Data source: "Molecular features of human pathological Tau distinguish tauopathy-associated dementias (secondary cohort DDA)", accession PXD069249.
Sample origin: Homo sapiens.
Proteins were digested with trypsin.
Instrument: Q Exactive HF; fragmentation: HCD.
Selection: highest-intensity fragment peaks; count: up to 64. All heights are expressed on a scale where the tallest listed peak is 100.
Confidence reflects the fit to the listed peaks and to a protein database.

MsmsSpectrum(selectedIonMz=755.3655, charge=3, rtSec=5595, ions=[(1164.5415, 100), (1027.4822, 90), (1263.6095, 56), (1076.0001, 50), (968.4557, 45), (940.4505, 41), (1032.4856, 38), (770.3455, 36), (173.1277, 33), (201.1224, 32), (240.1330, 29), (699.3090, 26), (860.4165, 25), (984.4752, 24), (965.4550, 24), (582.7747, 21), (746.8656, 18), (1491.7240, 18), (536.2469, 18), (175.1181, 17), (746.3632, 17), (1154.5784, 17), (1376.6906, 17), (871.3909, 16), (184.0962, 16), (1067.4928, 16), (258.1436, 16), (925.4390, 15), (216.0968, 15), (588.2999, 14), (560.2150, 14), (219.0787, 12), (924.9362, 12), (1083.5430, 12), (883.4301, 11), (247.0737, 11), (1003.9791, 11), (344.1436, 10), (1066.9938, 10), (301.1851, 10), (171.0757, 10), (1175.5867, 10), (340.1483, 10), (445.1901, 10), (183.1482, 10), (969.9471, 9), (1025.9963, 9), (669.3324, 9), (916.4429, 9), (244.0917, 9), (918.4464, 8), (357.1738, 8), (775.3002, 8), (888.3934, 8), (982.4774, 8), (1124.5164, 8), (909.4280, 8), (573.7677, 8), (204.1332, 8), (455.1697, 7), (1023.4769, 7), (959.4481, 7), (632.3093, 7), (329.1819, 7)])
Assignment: ISGASEK(+100.02)DIVHSGLAYTMER
Reliability: high
Alternative assignments: -
Calculated monoisotopic mass: 2263.0791 Da
Precursor error: -1.9 ppm
Observed mass: 2263.075 Da
Peak annotations:
mz,ion
175.1181,y1
536.2469,y4
699.3090,y5
770.3455,y6
883.4301,y7
940.4505,y8
1027.4822,y9
1164.5415,y10
582.7747,y10 2+
1263.6095,y11
632.3093,y11 2+
1376.6906,y12
1491.7240,y13
746.3632,y13 2+
860.4165,y14 2+
924.9362,y15 2+
968.4557,y16 2+
1003.9791,y17 2+
1032.4856,y18 2+
1076.0001,y19 2+
201.1224,b2
258.1436,b3
329.1819,b4
888.3934,b8
573.7677,y10-H2O 2+
959.4481,y16-H2O 2+
1023.4769,y18-H2O 2+
1066.9938,y19-H2O 2+
1067.4928,y19-NH3 2+
240.1330,b3-H2O
173.1277,a2
301.1851,a4
216.0968,int(SGA)
344.1436,int(K(+100.02)D)
445.1901,int(SEK(+100.02))
560.2150,int(SEK(+100.02)D)
746.8656,y13 2+ 13C
925.4390,y15 2+ 13C